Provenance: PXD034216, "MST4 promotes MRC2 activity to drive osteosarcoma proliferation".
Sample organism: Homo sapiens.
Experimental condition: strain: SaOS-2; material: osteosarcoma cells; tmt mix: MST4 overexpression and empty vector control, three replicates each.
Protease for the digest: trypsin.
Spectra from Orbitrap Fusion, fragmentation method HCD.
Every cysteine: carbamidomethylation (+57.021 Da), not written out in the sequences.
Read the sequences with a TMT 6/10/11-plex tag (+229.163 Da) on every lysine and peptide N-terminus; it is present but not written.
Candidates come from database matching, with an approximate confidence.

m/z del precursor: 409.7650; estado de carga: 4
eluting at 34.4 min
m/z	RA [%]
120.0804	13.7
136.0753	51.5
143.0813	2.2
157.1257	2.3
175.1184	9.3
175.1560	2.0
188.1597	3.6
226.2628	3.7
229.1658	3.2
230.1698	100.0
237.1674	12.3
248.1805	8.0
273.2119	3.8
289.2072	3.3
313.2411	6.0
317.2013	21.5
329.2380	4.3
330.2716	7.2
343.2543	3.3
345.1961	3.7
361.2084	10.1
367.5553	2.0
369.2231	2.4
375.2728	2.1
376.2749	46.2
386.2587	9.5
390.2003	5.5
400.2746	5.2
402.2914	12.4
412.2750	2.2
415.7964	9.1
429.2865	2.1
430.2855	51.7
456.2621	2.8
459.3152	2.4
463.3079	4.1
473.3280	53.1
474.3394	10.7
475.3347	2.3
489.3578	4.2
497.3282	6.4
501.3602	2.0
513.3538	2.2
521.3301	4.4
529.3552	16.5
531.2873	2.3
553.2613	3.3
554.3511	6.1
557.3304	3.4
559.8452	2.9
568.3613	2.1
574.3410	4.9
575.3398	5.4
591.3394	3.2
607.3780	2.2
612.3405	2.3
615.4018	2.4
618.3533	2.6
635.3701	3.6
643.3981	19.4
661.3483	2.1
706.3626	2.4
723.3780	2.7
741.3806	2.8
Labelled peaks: y1 +K = 376.2749; y2 +P = 473.3280; y2 2+ = 237.1674; y3 2+ +K = 415.7964; y4 2+ +Y = 497.3282; y5 2+ +N = 554.3511; b1 +S = 317.2013; b2 +I = 430.2855; b3 +V = 529.3552; b4 +N = 643.3981; b2-H2O = 412.2750; a1 = 289.2072; a2 = 402.2914; a3 = 501.3602; a4 = 615.4018; internal YK = 521.3301; internal NYK = 635.3701; imm Y = 136.0753; whole tag = 230.1698
Peptide candidates: {"SIVNYKPK": "99%"}
Theoretical neutral mass: 1635.0328 Da
Error: -1.2 ppm
Bond coverage: 7 of 7
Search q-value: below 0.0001
Species: Homo sapiens
Measured neutral mass: 1635.031 Da
Residues whose order the peaks leave open: none